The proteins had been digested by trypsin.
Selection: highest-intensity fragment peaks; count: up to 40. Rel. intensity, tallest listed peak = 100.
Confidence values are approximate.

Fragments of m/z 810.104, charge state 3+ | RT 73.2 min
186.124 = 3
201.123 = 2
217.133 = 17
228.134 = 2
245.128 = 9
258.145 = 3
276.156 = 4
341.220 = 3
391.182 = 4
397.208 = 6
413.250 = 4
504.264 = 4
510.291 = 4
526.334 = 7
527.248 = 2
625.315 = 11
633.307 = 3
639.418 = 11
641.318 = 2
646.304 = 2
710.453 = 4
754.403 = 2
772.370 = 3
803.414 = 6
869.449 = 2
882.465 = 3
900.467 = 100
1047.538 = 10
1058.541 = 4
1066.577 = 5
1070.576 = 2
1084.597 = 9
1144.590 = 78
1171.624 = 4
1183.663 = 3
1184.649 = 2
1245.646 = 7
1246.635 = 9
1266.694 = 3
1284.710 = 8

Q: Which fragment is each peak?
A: 276.156 -> y2+ +EK, 391.182 -> y3+ +D, 504.264 -> y4+ +I, 633.307 -> y5+ +E, 803.414 -> y7+ +GL, 900.467 -> y8+ +P, 1047.538 -> y9+ +F, 1144.590 -> y10+ +P, 186.124 -> b2+ +GK, 413.250 -> b4+ +NI, 526.334 -> b5+ +L, 639.418 -> b6+ +I, 710.453 -> b7+ +A, 1084.597 -> b11+, 1183.663 -> b12+ +V, 1284.710 -> b13+ +T, 258.145 -> y2-H2O+, 1266.694 -> b13-H2O+, 201.123 -> int(VT), 217.133 -> int(PF-CO), 228.134 -> int(NI), 245.128 -> int(PF), 341.220 -> int(NIL), 397.208 -> int(PGLE), 510.291 -> int(PGLEI), 625.315 -> int(PGLEID)

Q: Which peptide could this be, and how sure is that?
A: GKNILIATGSEVTPFPGLEIDEK
Estimated confidence: secure

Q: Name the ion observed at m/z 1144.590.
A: For m/z 1144.590, the assignment is y10+: the last 10 residues (PFPGLEIDEK), charge 1+.

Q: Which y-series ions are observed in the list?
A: y2, y3, y4, y5, y7, y8, y9 and y10.

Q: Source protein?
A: Dihydrolipoyl dehydrogenase (SMACR_08297, A0A8S8ZJB7), residues 173 to 195.

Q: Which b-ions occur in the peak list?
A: b2, b4, b5, b6, b7, b11, b12 and b13.